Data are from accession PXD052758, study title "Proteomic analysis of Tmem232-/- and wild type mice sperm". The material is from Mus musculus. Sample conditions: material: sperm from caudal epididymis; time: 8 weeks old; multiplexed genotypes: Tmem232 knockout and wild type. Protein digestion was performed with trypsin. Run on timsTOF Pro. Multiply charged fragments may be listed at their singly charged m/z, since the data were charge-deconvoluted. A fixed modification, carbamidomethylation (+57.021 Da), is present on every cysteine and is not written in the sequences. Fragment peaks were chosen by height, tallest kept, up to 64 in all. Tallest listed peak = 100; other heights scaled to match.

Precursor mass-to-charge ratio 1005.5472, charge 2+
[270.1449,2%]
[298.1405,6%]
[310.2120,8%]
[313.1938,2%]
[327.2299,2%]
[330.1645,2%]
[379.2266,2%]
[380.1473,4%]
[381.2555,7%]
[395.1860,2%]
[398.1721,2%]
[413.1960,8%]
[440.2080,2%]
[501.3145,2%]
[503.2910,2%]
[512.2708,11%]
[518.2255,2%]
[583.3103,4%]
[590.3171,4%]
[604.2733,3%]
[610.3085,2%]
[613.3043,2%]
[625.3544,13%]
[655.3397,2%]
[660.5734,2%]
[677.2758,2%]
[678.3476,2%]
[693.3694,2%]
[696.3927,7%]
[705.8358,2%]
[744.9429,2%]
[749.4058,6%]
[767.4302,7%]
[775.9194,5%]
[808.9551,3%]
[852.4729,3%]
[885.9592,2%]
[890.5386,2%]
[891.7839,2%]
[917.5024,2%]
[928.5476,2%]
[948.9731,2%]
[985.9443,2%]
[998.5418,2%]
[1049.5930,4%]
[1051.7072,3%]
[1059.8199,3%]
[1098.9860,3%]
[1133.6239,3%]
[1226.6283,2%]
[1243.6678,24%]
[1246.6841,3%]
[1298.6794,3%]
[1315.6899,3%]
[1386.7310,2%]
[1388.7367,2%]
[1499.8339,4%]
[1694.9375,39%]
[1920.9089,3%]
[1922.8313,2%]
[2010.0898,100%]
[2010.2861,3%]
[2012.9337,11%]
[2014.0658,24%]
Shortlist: {"DSLPVIAAPSMWTRPQIK": 0.90}
Elemental formula: C91H148N24O25S; Calculated monoisotopic mass: 2009.0768 Da; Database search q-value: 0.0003
Peaks accounted for: y10 1243.6678, y12^2 693.3694, y15 1694.9375, b5 512.2708, b6 625.3544, b7 696.3927, b8 767.4302, y10-17 1226.6283, b3-18 298.1405, precursor 2010.0898, int LPV 310.2120